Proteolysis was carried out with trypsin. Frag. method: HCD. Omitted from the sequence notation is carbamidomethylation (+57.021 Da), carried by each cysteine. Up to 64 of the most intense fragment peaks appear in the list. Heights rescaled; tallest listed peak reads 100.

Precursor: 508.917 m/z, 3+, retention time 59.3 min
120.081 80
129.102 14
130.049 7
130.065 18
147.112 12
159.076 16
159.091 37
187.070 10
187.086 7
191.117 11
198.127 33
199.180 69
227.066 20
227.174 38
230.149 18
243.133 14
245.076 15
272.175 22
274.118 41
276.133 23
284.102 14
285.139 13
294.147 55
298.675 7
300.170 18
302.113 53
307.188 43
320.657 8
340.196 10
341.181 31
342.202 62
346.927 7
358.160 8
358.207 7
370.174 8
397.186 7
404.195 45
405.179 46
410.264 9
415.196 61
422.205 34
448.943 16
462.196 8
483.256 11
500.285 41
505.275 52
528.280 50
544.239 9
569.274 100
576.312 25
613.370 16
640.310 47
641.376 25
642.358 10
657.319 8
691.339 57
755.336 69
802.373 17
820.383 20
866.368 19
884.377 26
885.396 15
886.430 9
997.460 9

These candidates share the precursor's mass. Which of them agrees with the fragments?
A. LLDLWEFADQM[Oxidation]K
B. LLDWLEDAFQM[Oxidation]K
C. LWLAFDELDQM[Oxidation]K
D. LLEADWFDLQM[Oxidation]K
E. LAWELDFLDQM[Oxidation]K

B (LLDWLEDAFQM[Oxidation]K).

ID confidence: near certain, 99%
Annotation:
120.08 → immonium F
129.10 → y1-H2O
147.11 → y1
159.08 → int(DA-CO)
159.09 → immonium W
187.07 → int(DA)
199.18 → a2
227.07 → int(ED-H2O)
227.17 → b2
230.15 → y2-CH4SO
243.13 → int(LE)
245.08 → int(ED)
272.18 → int(WL-CO)
274.12 → int(DW-CO)
276.13 → int(FQ)
285.14 → y4++
294.15 → y2
300.17 → int(WL)
302.11 → int(DW)
320.66 → y5++
342.20 → b3
358.16 → int(LED)
358.21 → y3-CH4SO
404.20 → y3-H2O
405.18 → y3-NH3
415.20 → int(LDW)
422.21 → y3
462.20 → int(DAFQ)
500.29 → a4
505.28 → y4-CH4SO
528.28 → b4
544.24 → int(DWLE)
569.27 → y4
576.31 → y5-CH4SO
640.31 → y5
691.34 → y6-CH4SO
755.34 → y6
820.38 → y7-CH4SO
866.37 → y7-H2O
884.38 → y7
997.46 → y8